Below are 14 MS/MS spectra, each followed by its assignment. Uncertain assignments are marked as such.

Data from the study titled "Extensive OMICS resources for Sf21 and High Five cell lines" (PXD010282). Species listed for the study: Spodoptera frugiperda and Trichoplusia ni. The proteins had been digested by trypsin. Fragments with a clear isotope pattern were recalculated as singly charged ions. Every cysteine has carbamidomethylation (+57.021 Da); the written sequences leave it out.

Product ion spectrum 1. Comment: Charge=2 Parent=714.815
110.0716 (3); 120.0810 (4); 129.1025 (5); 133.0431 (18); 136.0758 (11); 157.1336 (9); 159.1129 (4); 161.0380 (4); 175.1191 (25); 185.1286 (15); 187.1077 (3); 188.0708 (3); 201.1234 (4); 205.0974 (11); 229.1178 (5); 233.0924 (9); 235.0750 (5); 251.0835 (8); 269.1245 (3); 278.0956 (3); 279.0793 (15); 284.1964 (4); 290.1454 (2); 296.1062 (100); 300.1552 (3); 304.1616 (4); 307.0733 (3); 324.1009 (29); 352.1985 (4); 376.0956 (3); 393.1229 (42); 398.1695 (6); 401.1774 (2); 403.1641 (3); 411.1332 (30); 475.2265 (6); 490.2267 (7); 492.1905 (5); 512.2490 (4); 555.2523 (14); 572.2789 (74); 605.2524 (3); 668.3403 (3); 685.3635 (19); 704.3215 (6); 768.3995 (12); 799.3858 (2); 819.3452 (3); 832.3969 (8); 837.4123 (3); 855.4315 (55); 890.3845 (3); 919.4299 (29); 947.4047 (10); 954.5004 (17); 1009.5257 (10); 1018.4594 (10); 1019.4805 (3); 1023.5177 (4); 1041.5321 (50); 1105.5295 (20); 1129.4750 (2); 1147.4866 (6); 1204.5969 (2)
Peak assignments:
* 296.1062 = a2
* 572.2789 = y5
* 855.4315 = y8-64
* 1041.5321 = y10-64
* 393.1229 = b3-18
* 411.1332 = b3
* 919.4299 = y8
* 324.1009 = b2
* 175.1191 = y1
* 1105.5295 = y10
* 685.3635 = y6
* 133.0431 = a1
* 954.5004 = y9-64
* 555.2523 = y5-17
* 768.3995 = y7-64
* 136.0758 = immonium Y
* 832.3969 = y7
* 398.1695 = internal PGNE
* 475.2265 = y4
* 235.0750 = internal SM[Oxidation]
* 492.1905 = b4-18
* 159.1129 = internal SV-28
* 304.1616 = y2
* 668.3403 = y6-17
* 187.1077 = internal SV
* 269.1245 = internal PGN
* 401.1774 = y3-17
* 1204.5969 = y11-64
Proposed peptides:
1. CYSVSM[Oxidation]LPGNER, 0.99
Elemental formula: C58H93N17O21S2; Matched intensity: 76%

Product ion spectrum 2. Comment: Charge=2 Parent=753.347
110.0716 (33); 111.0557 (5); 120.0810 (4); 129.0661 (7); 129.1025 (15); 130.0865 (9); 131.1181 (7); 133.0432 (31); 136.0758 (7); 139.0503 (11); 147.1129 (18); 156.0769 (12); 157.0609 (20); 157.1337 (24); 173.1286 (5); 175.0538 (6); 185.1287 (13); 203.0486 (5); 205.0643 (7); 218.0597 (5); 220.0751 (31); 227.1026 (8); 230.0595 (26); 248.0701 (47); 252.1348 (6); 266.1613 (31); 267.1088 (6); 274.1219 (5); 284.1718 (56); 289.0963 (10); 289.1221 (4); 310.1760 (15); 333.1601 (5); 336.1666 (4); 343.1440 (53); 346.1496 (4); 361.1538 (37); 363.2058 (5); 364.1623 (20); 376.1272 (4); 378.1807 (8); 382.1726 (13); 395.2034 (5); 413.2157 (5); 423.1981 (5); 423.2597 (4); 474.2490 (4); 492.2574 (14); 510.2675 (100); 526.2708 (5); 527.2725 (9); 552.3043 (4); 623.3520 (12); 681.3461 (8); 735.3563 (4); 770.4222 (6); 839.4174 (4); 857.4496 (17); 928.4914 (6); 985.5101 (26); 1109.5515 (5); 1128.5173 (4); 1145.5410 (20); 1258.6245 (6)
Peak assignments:
* 510.2675 = y4
* 284.1718 = y2
* 343.1440 = b3-18
* 248.0701 = b2
* 361.1538 = b3
* 110.0716 = immonium H
* 266.1613 = y2-18
* 220.0751 = a2
* 133.0432 = a1
* 230.0595 = b2-18
* 985.5101 = y9
* 364.1623 = internal PEH
* 1145.5410 = y10
* 147.1129 = y1
* 857.4496 = y7
* 129.1025 = y1-18
* 492.2574 = y4-18
* 623.3520 = y5
* 289.0963 = internal CGA
* 130.0865 = y1-17
* 227.1026 = internal PE
* 129.0661 = internal GA
* 267.1088 = internal EH
* 770.4222 = y6
* 1258.6245 = y11
* 928.4914 = y8
* 218.0597 = internal CG
* 333.1601 = a3
* 413.2157 = y3
* 395.2034 = y3-18
* 274.1219 = internal LC
* 346.1496 = internal PEH-18
* 120.0810 = immonium F
* 376.1272 = internal CGAS
* 1128.5173 = y10-17
Proposed peptides:
1. CSLCGASFLPEHK, 0.99
Elemental formula: C64H100N18O20S2; Matched intensity: 75%

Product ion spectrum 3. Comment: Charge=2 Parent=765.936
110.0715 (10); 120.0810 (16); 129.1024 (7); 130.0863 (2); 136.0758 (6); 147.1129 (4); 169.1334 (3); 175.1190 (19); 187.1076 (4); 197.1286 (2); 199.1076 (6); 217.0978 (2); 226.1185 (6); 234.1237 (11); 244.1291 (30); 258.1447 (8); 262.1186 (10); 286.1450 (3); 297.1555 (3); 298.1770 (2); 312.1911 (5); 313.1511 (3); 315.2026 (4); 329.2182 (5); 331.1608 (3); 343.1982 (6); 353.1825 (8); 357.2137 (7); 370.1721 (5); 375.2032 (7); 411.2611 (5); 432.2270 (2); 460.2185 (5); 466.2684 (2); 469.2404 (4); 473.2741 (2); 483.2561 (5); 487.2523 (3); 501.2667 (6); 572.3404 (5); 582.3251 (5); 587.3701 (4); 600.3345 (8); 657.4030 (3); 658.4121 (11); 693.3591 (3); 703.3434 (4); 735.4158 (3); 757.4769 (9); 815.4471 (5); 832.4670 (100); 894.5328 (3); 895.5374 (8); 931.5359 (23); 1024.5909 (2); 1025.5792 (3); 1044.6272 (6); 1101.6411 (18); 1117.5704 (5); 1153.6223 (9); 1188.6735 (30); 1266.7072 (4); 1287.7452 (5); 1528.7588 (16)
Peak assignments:
* 832.4670 = y8
* 244.1291 = b3
* 1188.6735 = y12
* 931.5359 = y9
* 175.1190 = y1
* 1101.6411 = y11
* 258.1447 = internal SGL
* 600.3345 = b7
* 357.2137 = internal VSGL
* 136.0758 = immonium Y
* 1044.6272 = y10
* 226.1185 = b3-18
* 343.1982 = b4
* 582.3251 = b7-18
* 815.4471 = y8-17
* 460.2185 = internal PGAAY
* 572.3404 = a7
* 1287.7452 = y13
* 187.1076 = internal VS
* 469.2404 = b6-18
* 315.2026 = a4
* 735.4158 = y7
* 297.1555 = internal PGAA
* 487.2523 = b6
* 169.1334 = internal VP-28
* 466.2684 = y9^2
* 197.1286 = internal VP
Proposed peptides:
1. SGVVSGLVPGAAYVVR, 0.99
Elemental formula: C69H115N19O20; Matched intensity: 60%

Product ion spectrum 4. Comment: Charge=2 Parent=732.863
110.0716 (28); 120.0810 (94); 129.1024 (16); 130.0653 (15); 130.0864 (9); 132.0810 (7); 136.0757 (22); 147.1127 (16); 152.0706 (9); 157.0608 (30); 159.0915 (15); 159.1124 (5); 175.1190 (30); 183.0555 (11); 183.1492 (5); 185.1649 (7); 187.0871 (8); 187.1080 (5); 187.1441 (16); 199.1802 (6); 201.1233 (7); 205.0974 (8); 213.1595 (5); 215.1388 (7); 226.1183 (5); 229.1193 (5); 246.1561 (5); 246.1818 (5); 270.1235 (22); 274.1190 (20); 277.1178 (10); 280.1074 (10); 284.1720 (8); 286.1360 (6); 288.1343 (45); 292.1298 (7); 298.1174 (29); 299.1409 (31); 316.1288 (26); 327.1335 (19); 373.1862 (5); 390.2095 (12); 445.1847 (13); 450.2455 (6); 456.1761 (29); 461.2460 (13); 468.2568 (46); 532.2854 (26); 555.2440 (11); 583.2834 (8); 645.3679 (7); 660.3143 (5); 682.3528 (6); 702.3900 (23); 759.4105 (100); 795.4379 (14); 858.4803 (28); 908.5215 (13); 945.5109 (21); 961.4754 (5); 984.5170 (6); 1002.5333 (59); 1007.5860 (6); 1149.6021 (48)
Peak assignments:
* 759.4105 = y9
* 120.0810 = immonium F
* 1002.5333 = y12
* 1149.6021 = y13
* 288.1343 = a2
* 175.1190 = y1
* 298.1174 = b2-18
* 858.4803 = y10
* 316.1288 = b2
* 532.2854 = y6
* 702.3900 = y8
* 945.5109 = y11
* 274.1190 = internal FGS-18
* 159.0915 = immonium W
* 445.1847 = b3-18
* 461.2460 = y5
* 390.2095 = y4
* 205.0974 = internal FG
* 645.3679 = y7
* 292.1298 = internal FGS
* 984.5170 = y12-18
* 159.1124 = internal SV-28
* 373.1862 = y4-17
* 246.1561 = y2
* 187.1080 = internal SV
Proposed peptides:
1. EWFGSVGGIAAGSAR, 0.99
Elemental formula: C65H97N19O20; Matched intensity: 57%

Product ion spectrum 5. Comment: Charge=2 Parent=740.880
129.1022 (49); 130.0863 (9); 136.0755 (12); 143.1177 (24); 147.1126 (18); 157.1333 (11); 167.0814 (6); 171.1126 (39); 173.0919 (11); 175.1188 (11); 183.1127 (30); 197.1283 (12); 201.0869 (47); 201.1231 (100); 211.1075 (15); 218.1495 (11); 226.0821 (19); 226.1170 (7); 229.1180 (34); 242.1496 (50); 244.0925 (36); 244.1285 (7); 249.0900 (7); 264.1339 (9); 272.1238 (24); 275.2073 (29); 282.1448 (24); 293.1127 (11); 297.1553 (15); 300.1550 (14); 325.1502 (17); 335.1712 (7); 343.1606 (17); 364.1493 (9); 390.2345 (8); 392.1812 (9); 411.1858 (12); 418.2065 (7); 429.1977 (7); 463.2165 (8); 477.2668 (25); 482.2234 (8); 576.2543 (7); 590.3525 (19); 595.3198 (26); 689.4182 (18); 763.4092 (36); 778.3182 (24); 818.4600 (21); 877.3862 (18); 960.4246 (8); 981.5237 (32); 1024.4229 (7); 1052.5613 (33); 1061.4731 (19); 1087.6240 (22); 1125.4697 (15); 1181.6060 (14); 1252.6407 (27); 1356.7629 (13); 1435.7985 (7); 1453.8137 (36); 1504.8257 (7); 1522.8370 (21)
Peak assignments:
* 201.1231 = a2
* 129.1022 = y1-18
* 229.1180 = b2
* 1052.5613 = y9
* 981.5237 = y8
* 275.2073 = y2
* 1252.6407 = y11
* 477.2668 = y4
* 282.1448 = b3-18
* 272.1238 = internal AEA
* 818.4600 = y7
* 590.3525 = y5
* 689.4182 = y6
* 147.1126 = y1
* 211.1075 = b2-18
* 1181.6060 = y10
* 300.1550 = b3
* 136.0755 = immonium Y
* 411.1858 = b4-18
* 130.0863 = y1-17
* 364.1493 = internal EAY
* 392.1812 = internal YEV
* 463.2165 = internal AYEV
* 482.2234 = b5-18
* 390.2345 = y3
* 429.1977 = b4
Proposed peptides:
1. EVAEAYEVLSDKK, 0.99
Elemental formula: C65H105N15O24; Matched intensity: 46%

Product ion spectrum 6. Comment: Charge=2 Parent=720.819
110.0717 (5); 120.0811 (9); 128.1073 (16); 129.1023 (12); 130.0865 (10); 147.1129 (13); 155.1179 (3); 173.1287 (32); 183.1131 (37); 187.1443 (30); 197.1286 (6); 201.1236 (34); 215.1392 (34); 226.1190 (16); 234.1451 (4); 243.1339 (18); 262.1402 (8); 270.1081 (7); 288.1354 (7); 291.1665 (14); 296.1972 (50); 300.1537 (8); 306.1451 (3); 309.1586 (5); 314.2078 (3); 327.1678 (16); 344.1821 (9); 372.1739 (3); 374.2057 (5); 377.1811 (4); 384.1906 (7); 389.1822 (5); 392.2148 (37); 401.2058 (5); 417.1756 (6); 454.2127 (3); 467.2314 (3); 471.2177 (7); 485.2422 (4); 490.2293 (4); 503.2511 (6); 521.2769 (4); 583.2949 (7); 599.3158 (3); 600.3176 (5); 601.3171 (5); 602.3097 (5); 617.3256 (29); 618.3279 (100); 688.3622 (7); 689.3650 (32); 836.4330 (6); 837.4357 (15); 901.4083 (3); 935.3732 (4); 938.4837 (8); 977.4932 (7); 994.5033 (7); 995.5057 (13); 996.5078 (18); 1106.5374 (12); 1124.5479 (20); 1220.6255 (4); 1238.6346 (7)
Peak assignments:
* 147.1129 = y1
* 129.1023 = y1-18
* 130.0865 = y1-17
* 262.1402 = y2
* 110.0717 = immonium H
* 935.3732 = b8
* 901.4083 = y7
Proposed peptides:
1. [Gln->pyro-Glu]-QAELDHEELMDK, 0.50
2. [Gln->pyro-Glu]-QAEIDHEELMDK, 0.35

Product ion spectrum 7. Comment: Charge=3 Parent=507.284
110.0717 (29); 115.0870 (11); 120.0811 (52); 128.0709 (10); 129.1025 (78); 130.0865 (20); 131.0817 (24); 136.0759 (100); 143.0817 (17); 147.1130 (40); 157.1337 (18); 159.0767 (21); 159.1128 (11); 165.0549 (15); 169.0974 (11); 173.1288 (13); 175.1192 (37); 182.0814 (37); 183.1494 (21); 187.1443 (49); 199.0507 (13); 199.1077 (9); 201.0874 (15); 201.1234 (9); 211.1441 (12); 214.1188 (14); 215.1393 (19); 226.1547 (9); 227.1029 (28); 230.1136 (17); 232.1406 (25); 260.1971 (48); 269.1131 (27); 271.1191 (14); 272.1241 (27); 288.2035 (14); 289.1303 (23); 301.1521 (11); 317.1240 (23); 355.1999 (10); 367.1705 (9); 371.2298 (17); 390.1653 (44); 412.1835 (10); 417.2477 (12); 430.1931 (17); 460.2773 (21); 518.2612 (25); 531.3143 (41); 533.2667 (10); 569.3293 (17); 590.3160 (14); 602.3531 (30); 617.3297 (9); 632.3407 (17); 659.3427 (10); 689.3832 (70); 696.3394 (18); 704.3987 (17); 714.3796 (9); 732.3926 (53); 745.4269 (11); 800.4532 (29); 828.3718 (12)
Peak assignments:
* 136.0759 = immonium Y
* 129.1025 = y1-18
* 689.3832 = y7
* 732.3926 = b6
* 187.1443 = a2
* 260.1971 = y2
* 390.1653 = internal PEY
* 531.3143 = y5
* 147.1130 = y1
* 602.3531 = y6
* 272.1241 = internal AAE
* 518.2612 = internal KPEY
* 460.2773 = y4
* 130.0865 = y1-17
* 215.1393 = b2
* 704.3987 = a6
* 371.2298 = y3-18
* 230.1136 = internal SAA
* 569.3293 = b5
* 214.1188 = internal AAA
* 301.1521 = internal SAAA
* 355.1999 = internal KPE
* 714.3796 = b6-18
Proposed peptides:
1. TLKPEYVSAAAELK, 0.99
Elemental formula: C69H114N16O22; Matched intensity: 52%

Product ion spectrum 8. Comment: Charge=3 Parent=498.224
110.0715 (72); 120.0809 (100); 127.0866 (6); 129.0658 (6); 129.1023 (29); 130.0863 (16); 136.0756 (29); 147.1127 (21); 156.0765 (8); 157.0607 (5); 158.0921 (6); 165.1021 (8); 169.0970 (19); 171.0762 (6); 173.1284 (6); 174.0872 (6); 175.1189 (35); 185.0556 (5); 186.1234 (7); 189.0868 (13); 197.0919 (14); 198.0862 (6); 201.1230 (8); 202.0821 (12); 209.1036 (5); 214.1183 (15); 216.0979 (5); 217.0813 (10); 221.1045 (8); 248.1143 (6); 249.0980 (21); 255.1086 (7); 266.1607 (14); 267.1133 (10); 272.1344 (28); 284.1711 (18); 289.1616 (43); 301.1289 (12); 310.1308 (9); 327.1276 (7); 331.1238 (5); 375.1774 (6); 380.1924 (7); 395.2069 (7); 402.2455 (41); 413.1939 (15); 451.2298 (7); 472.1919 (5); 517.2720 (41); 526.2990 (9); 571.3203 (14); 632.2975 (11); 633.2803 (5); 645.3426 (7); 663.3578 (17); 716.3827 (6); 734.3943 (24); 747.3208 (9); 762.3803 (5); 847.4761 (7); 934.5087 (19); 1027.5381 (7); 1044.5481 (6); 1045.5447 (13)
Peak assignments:
* 120.0809 = immonium F
* 110.0715 = immonium H
* 289.1616 = y2
* 402.2455 = y3
* 517.2720 = y4
* 175.1189 = y1
* 136.0756 = immonium Y
* 272.1344 = y2-17
* 413.1939 = b3
* 301.1289 = internal HY
* 632.2975 = y5
* 747.3208 = b6
* 158.0921 = y1-17
* 633.2803 = b5
* 472.1919 = internal HYGN
Proposed peptides:
1. FQHYGNNDDINR, 0.99
Elemental formula: C63H89N21O22; Matched intensity: 47%

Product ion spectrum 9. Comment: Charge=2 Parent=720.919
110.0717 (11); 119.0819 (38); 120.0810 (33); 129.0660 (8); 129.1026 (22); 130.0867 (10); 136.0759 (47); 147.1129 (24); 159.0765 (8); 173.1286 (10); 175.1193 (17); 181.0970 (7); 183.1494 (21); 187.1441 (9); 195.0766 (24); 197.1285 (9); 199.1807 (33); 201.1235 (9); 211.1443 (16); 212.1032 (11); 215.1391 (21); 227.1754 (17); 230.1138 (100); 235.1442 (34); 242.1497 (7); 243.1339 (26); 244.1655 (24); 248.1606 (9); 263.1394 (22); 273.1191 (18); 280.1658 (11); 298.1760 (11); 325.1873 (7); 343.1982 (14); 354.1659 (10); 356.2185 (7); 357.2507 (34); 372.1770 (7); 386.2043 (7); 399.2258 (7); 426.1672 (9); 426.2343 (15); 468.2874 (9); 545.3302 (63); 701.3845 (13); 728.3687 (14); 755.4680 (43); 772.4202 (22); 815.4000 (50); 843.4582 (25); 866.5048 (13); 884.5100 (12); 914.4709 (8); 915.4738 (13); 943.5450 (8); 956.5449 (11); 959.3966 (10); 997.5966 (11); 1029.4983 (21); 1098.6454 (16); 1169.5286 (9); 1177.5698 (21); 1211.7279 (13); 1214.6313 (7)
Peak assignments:
* 230.1138 = b2
* 545.3302 = y5
* 755.4680 = y7
* 147.1129 = y1
* 129.1026 = y1-18
* 1098.6454 = y10
* 426.2343 = b4-18
* 343.1982 = b3
* 866.5048 = y8-18
* 1211.7279 = y11
* 884.5100 = y8
* 298.1760 = internal PTV
* 997.5966 = y9
* 212.1032 = b2-18
* 280.1658 = internal PTV-18
* 130.0867 = y1-17
* 248.1606 = y2
* 399.2258 = internal PTVT
* 325.1873 = b3-18
Proposed peptides:
1. TQLTIEPLPTVTK, 0.99
Elemental formula: C65H113N15O21; Matched intensity: 34%

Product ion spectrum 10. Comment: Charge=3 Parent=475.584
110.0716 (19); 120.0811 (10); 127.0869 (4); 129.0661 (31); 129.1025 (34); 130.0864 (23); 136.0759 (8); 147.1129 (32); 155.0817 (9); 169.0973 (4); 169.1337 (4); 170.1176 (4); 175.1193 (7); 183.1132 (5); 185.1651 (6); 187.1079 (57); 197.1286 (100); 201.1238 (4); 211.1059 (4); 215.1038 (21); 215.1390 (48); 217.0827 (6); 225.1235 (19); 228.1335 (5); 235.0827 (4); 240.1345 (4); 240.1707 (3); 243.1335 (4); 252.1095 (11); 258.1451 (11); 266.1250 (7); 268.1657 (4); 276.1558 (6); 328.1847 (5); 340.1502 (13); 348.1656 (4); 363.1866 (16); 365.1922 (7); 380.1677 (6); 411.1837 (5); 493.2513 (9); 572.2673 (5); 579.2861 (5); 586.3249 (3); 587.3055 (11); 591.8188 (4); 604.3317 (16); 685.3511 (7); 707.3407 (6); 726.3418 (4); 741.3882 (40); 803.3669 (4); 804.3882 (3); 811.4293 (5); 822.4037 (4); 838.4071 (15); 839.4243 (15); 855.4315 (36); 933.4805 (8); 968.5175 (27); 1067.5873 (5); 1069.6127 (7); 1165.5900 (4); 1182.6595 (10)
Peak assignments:
* 187.1079 = internal DV-28
* 215.1390 = a2
* 741.3882 = y6
* 855.4315 = y7
* 129.1025 = y1-18
* 147.1129 = y1
* 968.5175 = y8
* 130.0864 = y1-17
* 215.1038 = internal DV
* 225.1235 = b2-18
* 110.0716 = immonium H
* 604.3317 = y5
* 363.1866 = y3
* 838.4071 = y7-17
* 340.1502 = b3-18
* 252.1095 = internal NH
* 258.1451 = y2-18
* 587.3055 = y5-17
* 493.2513 = internal LNHQ
* 365.1922 = internal LNH
* 266.1250 = internal HQ
* 380.1677 = internal NHQ
* 217.0827 = internal SE
* 276.1558 = y2
* 183.1132 = internal LS-18
* 1067.5873 = y9
* 228.1335 = internal LN
* 328.1847 = internal IDV
* 1165.5900 = y10-17
* 201.1238 = internal LS
* 243.1335 = b2
* 804.3882 = b7-17
* 586.3249 = y5-18
Proposed peptides:
1. EIDVLNHQLSEK, 0.99
Elemental formula: C61H101N17O22; Matched intensity: 64%

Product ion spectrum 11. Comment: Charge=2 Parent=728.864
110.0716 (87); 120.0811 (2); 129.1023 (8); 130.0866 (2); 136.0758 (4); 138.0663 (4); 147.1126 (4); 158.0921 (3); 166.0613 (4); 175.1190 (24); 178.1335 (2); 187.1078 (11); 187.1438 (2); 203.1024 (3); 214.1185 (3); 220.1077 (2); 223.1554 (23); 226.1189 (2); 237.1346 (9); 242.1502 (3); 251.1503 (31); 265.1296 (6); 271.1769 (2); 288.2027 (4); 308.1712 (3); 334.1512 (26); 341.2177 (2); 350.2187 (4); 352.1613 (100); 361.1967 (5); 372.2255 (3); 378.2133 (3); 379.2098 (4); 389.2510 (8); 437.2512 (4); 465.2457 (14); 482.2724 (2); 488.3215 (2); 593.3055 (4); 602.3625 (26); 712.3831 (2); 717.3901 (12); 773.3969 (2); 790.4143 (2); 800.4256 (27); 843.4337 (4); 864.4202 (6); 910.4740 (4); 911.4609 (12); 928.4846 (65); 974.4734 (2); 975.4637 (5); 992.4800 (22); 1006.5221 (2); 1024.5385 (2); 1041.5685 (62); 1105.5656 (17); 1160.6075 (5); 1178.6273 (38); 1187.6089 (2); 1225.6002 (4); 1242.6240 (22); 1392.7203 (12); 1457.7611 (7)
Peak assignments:
* 352.1613 = b3
* 110.0716 = immonium H
* 928.4846 = y8-64
* 1041.5685 = y9-64
* 1178.6273 = y10-64
* 251.1503 = internal HL
* 800.4256 = y7-64
* 334.1512 = b3-18
* 602.3625 = y5
* 175.1190 = y1
* 223.1554 = internal HL-28
* 1242.6240 = y10
* 992.4800 = y8
* 1105.5656 = y9
* 465.2457 = b4
* 717.3901 = y6
* 187.1078 = a2
* 237.1346 = internal VH
* 389.2510 = y3
* 864.4202 = y7
* 975.4637 = y8-17
* 1225.6002 = y10-17
* 288.2027 = y2
* 593.3055 = b5
* 437.2512 = a4
* 379.2098 = internal HLQ
* 350.2187 = internal VHL
* 372.2255 = y3-17
* 242.1502 = internal LQ
* 158.0921 = y1-17
* 214.1185 = internal NV
* 271.1769 = y2-17
* 488.3215 = y4
* 974.4734 = y8-18
Proposed peptides:
1. DVHLQM[Oxidation]DNVTIR, 0.99
Elemental formula: C60H101N19O21S; Matched intensity: 85%

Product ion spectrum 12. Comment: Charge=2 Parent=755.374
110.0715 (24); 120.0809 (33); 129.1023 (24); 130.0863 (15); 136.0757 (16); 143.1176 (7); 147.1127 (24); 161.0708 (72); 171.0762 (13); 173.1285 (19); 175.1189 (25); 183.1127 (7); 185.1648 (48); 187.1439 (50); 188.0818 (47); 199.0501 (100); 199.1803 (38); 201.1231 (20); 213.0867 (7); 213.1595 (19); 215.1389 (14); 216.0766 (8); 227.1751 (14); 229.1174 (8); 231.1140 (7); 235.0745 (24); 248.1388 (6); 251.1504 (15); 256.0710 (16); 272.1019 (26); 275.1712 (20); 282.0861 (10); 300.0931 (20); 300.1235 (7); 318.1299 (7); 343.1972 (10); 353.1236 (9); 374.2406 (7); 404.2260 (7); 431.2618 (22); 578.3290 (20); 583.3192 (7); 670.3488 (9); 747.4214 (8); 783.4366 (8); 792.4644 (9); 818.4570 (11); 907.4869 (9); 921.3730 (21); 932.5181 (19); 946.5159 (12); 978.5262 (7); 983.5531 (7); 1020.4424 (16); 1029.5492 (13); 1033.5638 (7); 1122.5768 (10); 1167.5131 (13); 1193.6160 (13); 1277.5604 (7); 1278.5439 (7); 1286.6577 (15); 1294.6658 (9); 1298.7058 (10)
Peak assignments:
* 175.1189 = y1
* 1029.5492 = y9-64
* 171.0762 = b2-18
* 946.5159 = y8
* 818.4570 = y7
* 747.4214 = y6
* 300.1235 = b3-18
* 318.1299 = b3
Proposed peptides:
1. STEVM[Oxidation]QAMQTLVR, 0.90
Elemental formula: C61H108N18O22S2; Matched intensity: 8%

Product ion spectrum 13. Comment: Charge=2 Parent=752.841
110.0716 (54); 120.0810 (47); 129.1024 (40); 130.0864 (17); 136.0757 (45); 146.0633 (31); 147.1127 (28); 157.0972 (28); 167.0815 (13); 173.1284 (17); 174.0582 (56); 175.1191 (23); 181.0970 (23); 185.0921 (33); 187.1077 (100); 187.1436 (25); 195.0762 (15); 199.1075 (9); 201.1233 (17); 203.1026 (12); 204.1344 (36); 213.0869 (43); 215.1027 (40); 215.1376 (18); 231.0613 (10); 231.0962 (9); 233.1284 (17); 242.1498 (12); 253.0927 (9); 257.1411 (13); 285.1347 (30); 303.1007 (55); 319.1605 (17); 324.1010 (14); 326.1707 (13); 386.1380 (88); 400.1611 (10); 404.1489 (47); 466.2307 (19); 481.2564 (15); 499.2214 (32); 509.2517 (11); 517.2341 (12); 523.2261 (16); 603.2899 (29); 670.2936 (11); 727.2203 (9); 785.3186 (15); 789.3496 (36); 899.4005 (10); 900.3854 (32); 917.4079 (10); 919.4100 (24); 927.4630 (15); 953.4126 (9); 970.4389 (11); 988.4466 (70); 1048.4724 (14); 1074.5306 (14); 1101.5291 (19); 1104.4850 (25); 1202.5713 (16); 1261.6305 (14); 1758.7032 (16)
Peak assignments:
* 187.1077 = y2-17
* 386.1380 = b3-18
* 988.4466 = y9
* 174.0582 = b1
* 303.1007 = b2
* 110.0716 = immonium H
* 120.0810 = immonium F
* 404.1489 = b3
* 213.0869 = internal ET-18
* 129.1024 = y1-18
* 204.1344 = y2
* 789.3496 = y7
* 499.2214 = b4-18
* 900.3854 = y8-17
* 146.0633 = a1
* 285.1347 = internal HF
* 603.2899 = y5
* 147.1127 = y1
* 187.1436 = internal TL-28
* 466.2307 = y4
* 1101.5291 = y10
* 215.1376 = internal TL
* 319.1605 = y3
* 130.0864 = y1-17
* 1202.5713 = y11
* 257.1411 = internal HF-28
* 517.2341 = b4
* 203.1026 = internal ET-28
* 970.4389 = y9-18
* 899.4005 = y8-18
* 917.4079 = y8
* 400.1611 = internal HFD
* 231.0962 = internal ET
Proposed peptides:
1. [Acetyl]-METLAQGEHFDGK, 0.99
Elemental formula: C64H97N17O23S; Matched intensity: 66%

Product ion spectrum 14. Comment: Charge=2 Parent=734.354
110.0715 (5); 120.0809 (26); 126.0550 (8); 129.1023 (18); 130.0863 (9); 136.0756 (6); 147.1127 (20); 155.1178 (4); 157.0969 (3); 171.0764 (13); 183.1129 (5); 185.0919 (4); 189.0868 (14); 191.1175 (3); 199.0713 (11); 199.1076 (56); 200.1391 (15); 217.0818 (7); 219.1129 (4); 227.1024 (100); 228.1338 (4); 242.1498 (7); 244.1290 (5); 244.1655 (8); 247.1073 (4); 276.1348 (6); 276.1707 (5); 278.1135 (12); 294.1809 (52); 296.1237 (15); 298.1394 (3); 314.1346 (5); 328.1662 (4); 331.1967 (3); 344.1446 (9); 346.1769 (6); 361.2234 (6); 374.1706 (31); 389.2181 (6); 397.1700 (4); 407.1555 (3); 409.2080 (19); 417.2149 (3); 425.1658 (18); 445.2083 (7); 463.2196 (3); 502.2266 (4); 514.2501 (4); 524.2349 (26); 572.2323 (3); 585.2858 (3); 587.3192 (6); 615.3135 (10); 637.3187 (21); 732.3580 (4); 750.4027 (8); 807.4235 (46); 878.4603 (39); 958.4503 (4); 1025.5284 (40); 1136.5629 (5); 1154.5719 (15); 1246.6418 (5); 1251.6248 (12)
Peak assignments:
* 227.1024 = internal PE
* 199.1076 = internal PE-28
* 294.1809 = y2
* 807.4235 = y7
* 1025.5284 = y9
* 878.4603 = y8
* 374.1706 = internal PEF
* 524.2349 = y4
* 120.0809 = immonium F
* 637.3187 = y5
* 147.1127 = y1
* 409.2080 = y3
* 129.1023 = y1-18
* 425.1658 = b4-18
* 296.1237 = b3-18
* 1154.5719 = y10
* 189.0868 = a2
* 1251.6248 = y11
* 199.0713 = b2-18
* 615.3135 = internal PEFAGL
* 344.1446 = internal IDD
* 130.0863 = y1-17
* 750.4027 = y6
* 445.2083 = internal PEFA
* 242.1498 = internal AGL
* 217.0818 = b2
* 389.2181 = internal FAGL
* 276.1348 = internal FAG
* 1136.5629 = y10-18
* 276.1707 = y2-18
* 314.1346 = b3
* 502.2266 = internal PEFAG
* 185.0919 = internal SP
* 219.1129 = internal FA
* 157.0969 = internal SP-28
* 191.1175 = internal FA-28
* 572.2323 = b5-18
Proposed peptides:
1. ESPEFAGLIDDFK, 0.99
Elemental formula: C67H98N14O23; Matched intensity: 82%